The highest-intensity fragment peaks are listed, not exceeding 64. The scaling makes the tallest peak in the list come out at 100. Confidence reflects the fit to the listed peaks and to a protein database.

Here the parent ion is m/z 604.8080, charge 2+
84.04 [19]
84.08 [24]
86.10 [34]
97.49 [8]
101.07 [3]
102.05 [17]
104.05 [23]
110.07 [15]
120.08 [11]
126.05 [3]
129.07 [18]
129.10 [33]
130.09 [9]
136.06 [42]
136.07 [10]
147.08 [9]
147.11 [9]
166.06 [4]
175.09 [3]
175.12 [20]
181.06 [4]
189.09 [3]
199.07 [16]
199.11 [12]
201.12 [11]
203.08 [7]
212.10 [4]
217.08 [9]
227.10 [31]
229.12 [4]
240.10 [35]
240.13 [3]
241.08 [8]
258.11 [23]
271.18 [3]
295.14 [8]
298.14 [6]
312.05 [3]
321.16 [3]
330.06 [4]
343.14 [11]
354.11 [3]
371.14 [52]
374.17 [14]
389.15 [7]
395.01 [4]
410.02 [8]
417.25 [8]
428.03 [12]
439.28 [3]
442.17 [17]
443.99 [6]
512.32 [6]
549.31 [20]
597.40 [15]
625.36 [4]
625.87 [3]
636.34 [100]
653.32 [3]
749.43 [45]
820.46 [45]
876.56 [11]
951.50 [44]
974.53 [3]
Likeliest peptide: EQMAISGGFIR [0.99]
Modified residues: none
Chemical formula: C52H85N15O16S
Monoisotopic mass: 1207.6019 Da
Error: -0.4 ppm
Share of listed intensity explained: 57%
Bond coverage: 6 of 10
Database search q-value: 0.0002
Measured neutral mass: 1207.601 Da
Order not shown by the fragments: E1-Q2, G7-I10
Ions assigned: imm E-H2O (84.04), imm L/I (86.10), imm Q (101.07), a_1 (102.05), imm M (104.05), imm F (120.08), MA-CO internal (175.09), y_1 (175.12), IS internal (201.12), MA internal (203.08), b_2-H2O (240.10), b_2-NH3 (241.08), b_2 (258.11), y_2-NH3 (271.18), b_3-H2O (371.14), b_3 (389.15), b_4-H2O (442.17), y_5 (549.31), y_6 (636.34), y_7 (749.43), y_8 (820.46), y_9 (951.50)

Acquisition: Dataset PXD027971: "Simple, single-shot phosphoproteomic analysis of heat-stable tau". Species in the dataset: Macaca mulatta and Rattus norvegicus. The protease here was trypsin. The spectra were recorded on Q Exactive.